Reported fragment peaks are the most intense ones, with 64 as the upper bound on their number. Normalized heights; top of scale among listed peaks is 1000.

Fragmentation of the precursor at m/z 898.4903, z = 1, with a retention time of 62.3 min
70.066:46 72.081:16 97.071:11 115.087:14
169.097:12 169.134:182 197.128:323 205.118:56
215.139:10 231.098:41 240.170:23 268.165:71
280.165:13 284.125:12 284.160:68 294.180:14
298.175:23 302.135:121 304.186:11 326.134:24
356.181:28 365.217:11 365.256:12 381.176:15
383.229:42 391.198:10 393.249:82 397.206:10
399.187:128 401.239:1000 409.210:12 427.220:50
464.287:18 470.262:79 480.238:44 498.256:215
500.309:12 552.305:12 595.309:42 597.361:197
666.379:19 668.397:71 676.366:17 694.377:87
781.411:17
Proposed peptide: TEAPVPVSV
ID confidence: 0.99
Modifications: none
Elemental formula: C40H67N9O14
Calculated monoisotopic mass: 897.4807 Da
Error: +2.5 ppm
Explained intensity: 90%
Protein match: Cytoplasmic dynein 2 intermediate chain 2 (DYNC2I2, Q96EX3)
Residues the ladder does not order: T1-E2
Fragment assignments: [(205.118, "y2"), (304.186, "y3"), (401.239, "y4"), (500.309, "y5"), (597.361, "y6"), (668.397, "y7"), (231.098, "b2"), (302.135, "b3"), (399.187, "b4"), (498.256, "b5"), (595.309, "b6"), (694.377, "b7"), (781.411, "b8"), (383.229, "y4-H2O"), (381.176, "b4-H2O"), (676.366, "b7-H2O"), (470.262, "a5"), (666.379, "a7"), (169.097, "int. AP"), (169.134, "int. PV-CO"), (197.128, "int. PV"), (268.165, "int. APV"), (284.160, "int. PVS"), (294.180, "int. PVP"), (365.217, "int. APVP"), (393.249, "int. PVPV"), (397.206, "int. EAPV"), (70.066, "imm(P)"), (72.081, "imm(V)")]

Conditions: The origin of the sample is Homo sapiens. Sample details: strain: HMy2.C1R transfected with HLA-B*40:02; material: B lymphoblastoid cells; extract: HLA class I-bound peptides (W6/32 immunoaffinity, acid elution). Prep note: protease digestion skipped. Recorded with HCD fragmentation (instrument: Q Exactive).